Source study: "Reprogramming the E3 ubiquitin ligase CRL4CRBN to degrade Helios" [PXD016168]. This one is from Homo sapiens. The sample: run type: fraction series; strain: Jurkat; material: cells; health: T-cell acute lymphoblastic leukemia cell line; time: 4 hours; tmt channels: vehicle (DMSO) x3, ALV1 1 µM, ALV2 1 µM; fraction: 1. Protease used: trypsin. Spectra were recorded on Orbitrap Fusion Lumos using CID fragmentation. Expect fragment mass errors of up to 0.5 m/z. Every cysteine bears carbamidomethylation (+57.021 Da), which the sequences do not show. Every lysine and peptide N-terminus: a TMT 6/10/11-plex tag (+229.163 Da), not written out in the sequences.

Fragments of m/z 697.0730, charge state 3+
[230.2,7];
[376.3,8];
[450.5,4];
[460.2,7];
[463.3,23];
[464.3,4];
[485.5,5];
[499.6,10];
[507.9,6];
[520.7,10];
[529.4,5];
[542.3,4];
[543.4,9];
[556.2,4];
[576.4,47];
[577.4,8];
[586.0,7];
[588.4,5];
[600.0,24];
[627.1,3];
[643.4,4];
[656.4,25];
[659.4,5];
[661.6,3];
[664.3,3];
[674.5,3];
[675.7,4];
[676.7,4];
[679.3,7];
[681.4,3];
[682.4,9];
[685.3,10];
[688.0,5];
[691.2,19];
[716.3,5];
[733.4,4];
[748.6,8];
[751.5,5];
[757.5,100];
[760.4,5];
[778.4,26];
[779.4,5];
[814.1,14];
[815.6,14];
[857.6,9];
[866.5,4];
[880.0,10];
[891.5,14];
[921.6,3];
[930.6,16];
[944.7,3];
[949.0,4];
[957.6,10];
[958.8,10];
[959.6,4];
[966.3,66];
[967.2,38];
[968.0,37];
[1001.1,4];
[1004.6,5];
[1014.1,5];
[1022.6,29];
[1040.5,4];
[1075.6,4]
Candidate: TEQAGR[Dimethyl]NALLSDISK, probability 90%
Mods: dimethylation on R6
Chemical formula: C84[13C]8H159N23[15N]2O29
Monoisotopic mass: 2088.1945 Da
Bond coverage: 12 of 14
Taxon: Homo sapiens
Precursor neutral mass: 2088.197 Da
Residues whose order the peaks leave open: R6-N7, S11-D12
Interpreted peaks: 757.5 is b12^2+, 576.4 is y3, 778.4 is y5, 656.4 is b10^2+, 600.0 is b9^2+, 463.3 is y2, 815.6 is y13^2+, 891.5 is y6, 814.1 is b13^2+, 880.0 is y14^2+, 543.4 is b8^2+, 857.6 is b14^2+, 376.3 is y1, 748.6 is b12-H2O^2+, 577.4 is y3 13C, 460.2 is b2, 507.9 is b7^2+, 659.4 is b4, 760.4 is y5-H2O, 751.5 is y12^2+, 779.4 is y5 13C, 1004.6 is y7, 588.4 is b3, 716.3 is b5, 464.3 is y2 13C, 1075.6 is y8